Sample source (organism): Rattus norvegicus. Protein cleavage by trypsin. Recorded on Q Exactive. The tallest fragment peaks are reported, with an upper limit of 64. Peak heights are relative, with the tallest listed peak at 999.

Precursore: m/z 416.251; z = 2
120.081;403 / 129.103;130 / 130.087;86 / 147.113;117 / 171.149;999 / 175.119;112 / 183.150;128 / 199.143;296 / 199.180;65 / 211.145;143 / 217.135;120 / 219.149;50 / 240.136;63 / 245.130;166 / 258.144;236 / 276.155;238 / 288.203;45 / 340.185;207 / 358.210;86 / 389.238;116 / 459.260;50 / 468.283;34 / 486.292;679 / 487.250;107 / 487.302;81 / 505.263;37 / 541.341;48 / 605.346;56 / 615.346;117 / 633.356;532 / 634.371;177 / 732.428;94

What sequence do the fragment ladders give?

Precursor m/z 416.251 at 2+ works out to 830.487 Da neutral mass.

y ions: C-terminus first, starting mass water plus a proton (19.018):
y1 147.113: +128.095 = K
y2 276.155: +129.042 = E
y3 389.238: +113.083 = L/I
y4 486.292: +97.054 = P
y5 633.356: +147.064 = F
y6 732.428: +99.072 = V
Gap from the last y ion to MH+: 99.07 = V

It matches VVFPLEK, which is 830.490 Da by calculation. The mass differences alone cannot distinguish L from I.

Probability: 0.99
Labelled peaks:
- Imm-F, 120.081
- y1-H2O+, 129.103
- y1-NH3+, 130.087
- y1+, 147.113
- a2+, 171.149
- internal PL-CO, 183.150
- b2+, 199.143
- internal PL, 211.145
- internal FP-CO, 217.135
- internal FP, 245.130
- y2-H2O+, 258.144
- y2+, 276.155
- internal PLE, 340.185
- y6-NH3++, 358.210
- y3+, 389.238
- y4-H2O+, 468.283
- y4+, 486.292
- y5-H2O+, 615.346
- y5+, 633.356
- y6+, 732.428